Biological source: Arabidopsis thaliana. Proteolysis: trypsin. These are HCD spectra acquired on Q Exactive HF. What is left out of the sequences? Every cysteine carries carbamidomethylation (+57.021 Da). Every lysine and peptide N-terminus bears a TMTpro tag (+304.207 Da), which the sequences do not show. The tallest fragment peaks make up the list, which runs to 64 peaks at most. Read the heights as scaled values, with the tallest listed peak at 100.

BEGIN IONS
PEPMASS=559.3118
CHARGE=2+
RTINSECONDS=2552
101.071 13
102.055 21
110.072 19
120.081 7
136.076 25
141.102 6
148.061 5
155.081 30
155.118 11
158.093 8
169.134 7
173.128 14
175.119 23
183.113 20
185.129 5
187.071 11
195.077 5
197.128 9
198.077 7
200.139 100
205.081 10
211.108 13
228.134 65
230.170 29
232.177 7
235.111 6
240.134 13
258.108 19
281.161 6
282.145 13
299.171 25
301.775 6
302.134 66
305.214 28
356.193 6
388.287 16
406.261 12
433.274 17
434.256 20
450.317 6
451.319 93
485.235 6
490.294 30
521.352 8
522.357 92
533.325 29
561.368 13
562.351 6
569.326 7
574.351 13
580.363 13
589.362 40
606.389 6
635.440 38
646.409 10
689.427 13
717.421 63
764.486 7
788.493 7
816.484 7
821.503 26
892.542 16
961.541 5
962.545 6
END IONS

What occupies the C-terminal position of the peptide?
E, glutamate.

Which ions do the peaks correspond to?
148.061 is y1 +E | 205.081 is y2 +G | 302.134 is y3 +P | 433.274 is b1 +Q | 490.294 is b2 +G | 589.362 is b3 +V | 717.421 is b4 +Q | 816.484 is b5 +V | 187.071 is y2-H2O | 561.368 is a3 | 689.427 is a4 | 788.493 is a5 | 101.071 is Q immonium | 102.055 is E immonium | 305.214 is cleaved tag

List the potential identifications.
1. QGVQVPGE | 99%

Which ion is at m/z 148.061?
What appears at m/z 148.061 is y1, namely the last residue (E), charge 1+.

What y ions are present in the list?
y1, y2 and y3.

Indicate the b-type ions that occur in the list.
b1, b2, b3, b4 and b5.